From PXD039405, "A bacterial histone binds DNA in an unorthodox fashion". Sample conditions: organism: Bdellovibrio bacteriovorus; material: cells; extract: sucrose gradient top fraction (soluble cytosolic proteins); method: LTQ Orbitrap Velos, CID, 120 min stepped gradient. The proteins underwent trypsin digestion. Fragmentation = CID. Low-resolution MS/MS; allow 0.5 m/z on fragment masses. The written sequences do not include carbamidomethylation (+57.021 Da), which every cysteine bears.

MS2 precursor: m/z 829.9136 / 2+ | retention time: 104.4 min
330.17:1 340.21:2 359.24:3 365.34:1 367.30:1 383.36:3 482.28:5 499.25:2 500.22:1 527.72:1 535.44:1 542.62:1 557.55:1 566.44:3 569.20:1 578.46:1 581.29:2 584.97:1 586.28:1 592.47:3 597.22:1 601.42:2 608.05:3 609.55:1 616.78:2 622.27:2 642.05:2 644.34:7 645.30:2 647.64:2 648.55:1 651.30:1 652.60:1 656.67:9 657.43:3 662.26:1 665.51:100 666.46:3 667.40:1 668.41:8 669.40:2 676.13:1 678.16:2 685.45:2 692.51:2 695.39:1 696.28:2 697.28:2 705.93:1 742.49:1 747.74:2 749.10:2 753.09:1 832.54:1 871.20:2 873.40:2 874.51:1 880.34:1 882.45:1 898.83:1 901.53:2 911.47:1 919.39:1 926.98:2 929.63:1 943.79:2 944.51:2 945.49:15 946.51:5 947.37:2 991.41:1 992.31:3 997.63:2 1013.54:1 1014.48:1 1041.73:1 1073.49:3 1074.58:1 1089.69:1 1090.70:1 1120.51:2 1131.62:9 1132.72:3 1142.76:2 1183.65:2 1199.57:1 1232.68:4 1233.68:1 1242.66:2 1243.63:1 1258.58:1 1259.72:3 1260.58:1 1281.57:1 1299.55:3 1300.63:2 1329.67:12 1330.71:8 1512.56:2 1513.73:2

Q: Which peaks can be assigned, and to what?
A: 383.36 is y3; 482.28 is y4; 581.29 is y5; 668.41 is y6; 945.49 is y8; 1131.62 is y9; 566.44 is y9(2+); 1232.68 is y10; 1329.67 is y11; 665.51 is y11(2+); 656.67 is y11-18(2+); 669.40 is y6 iso1; 946.51 is y8 iso1; 1132.72 is y9 iso1; 1233.68 is y10 iso1; 1330.71 is y11 iso1

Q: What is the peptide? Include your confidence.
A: DDVPTWNYSVVHVK (confidence 99%)

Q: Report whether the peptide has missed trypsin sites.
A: There are none.